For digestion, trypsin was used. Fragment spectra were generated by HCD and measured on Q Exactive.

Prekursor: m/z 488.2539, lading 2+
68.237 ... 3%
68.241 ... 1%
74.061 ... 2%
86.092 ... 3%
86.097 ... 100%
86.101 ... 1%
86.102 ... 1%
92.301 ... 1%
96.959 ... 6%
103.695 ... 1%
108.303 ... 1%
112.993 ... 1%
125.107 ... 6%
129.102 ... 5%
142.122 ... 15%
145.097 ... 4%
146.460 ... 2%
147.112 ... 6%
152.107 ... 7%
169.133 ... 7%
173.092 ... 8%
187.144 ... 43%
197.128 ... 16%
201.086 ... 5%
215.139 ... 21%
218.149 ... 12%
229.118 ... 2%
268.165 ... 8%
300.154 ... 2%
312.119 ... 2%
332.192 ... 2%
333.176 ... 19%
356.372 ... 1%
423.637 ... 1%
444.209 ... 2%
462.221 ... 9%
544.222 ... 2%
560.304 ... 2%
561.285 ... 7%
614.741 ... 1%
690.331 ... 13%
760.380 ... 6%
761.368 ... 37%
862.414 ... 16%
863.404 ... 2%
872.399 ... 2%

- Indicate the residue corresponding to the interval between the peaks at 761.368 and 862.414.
  The residue matching the gap of 101.046 is threonine (T), residue mass 101.048.

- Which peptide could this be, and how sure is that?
  LTAEVEN[+0.9840]AK, probability 98%

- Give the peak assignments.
  y_1	147.11
y_2	218.15
y_3	333.18
y_4	462.22
y_5	561.29
y_6	690.33
y_7	761.37
y_8	862.41
b_2	215.14
y_1-H2O	129.10
y_4-H2O	444.21
b_2-H2O	197.13
b_3-H2O	268.17
a_2	187.14
int. TA-CO	145.10
int. TA	173.09
int. AE	201.09
int. EV	229.12
int. AEV	300.15
imm. T	74.06
imm. L/I	86.10

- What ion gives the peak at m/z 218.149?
  m/z 218.149 is labelled y_2, which refers to the last 2 residues (AK), charge 1+.

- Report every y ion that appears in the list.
  y1, y2, y3, y4, y5, y6, y7 and y8.